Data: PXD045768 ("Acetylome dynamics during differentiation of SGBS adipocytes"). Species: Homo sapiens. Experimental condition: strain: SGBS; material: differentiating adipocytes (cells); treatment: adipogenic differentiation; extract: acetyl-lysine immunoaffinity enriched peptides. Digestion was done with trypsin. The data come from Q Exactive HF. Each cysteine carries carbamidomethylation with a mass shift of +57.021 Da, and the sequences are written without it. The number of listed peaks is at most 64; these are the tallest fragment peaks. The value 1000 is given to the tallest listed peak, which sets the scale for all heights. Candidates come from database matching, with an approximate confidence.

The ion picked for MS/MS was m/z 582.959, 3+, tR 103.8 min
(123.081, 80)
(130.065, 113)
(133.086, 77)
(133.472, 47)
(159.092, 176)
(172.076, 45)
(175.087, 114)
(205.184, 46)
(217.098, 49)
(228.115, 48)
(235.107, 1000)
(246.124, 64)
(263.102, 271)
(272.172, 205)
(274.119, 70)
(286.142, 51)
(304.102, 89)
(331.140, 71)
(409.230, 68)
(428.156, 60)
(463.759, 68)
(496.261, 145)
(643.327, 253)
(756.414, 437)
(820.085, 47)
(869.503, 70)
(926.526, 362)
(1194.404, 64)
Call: DFLGDSWGILFSHPR, 99%
Modifications: none | Monoisotopic mass: 1745.8526 Da | Backbone bonds with an ion: 8 of 14 | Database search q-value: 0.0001 | Source protein: Peroxiredoxin-6 (PRDX6, P30041) | Measured neutral mass: 1745.855 Da | Residues whose order the peaks leave open: D1-F2, L3-W7, P14-R15
Peaks accounted for:
159.092,imm(W)
235.107,a2
246.124,int SW-CO
263.102,b2
272.172,y2
274.119,int SW
286.142,int LGD
331.140,int SWG
409.230,y3
463.759,y8 2+
496.261,y4
643.327,y5
756.414,y6
869.503,y7
926.526,y8